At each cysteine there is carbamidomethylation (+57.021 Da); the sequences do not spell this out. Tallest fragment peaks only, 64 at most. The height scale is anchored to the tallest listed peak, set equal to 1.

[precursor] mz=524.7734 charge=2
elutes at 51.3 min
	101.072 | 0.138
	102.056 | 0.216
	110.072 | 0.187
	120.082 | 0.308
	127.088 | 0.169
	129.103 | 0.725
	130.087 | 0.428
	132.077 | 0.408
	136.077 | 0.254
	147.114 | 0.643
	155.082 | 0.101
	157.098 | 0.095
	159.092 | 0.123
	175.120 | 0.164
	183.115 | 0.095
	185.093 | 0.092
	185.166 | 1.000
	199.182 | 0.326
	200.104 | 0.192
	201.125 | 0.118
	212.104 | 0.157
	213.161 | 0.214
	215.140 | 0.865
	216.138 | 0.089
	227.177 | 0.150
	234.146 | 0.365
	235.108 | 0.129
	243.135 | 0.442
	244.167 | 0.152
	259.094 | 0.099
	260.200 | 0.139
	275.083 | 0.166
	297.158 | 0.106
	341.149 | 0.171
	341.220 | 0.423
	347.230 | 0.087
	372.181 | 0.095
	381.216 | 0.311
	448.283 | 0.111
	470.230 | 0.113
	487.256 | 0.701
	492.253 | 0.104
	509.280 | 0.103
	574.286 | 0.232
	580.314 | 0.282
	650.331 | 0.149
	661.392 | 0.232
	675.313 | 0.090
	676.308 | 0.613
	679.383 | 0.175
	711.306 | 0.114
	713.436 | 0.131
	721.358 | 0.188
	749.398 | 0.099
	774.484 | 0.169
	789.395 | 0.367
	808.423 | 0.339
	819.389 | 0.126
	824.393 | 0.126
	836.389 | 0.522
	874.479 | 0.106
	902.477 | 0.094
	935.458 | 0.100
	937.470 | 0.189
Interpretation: LVDFSPNEK, 0.99
Modifications: none
Chemical formula: C47H73N11O16
Calculated mass: 1047.5237 Da
Error: +8.2 ppm
Bonds covered: 6 of 8
Species: Candida albicans
Neutral mass: 1047.532 Da
Stretches of unproven order: P6-E8
Labelled peaks: 147.11 is y1 | 487.26 is y4 | 574.29 is y5 | 721.36 is y6 | 836.39 is y7 | 935.46 is y8 | 213.16 is b2 | 129.10 is y1-H2O | 130.09 is y1-NH3 | 470.23 is y4-NH3 | 185.17 is a2 | 341.15 is internal-PNE | 102.06 is imm. E | 120.08 is imm. F

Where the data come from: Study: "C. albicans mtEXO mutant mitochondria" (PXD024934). Taxon: Candida albicans. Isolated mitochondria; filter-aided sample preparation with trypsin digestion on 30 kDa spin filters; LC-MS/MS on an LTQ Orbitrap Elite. Sample details: material: isolated mitochondria; extract: FASP trypsin digest. The digestion used trypsin. Instrument used: LTQ Orbitrap Elite. Fragmentation used: HCD.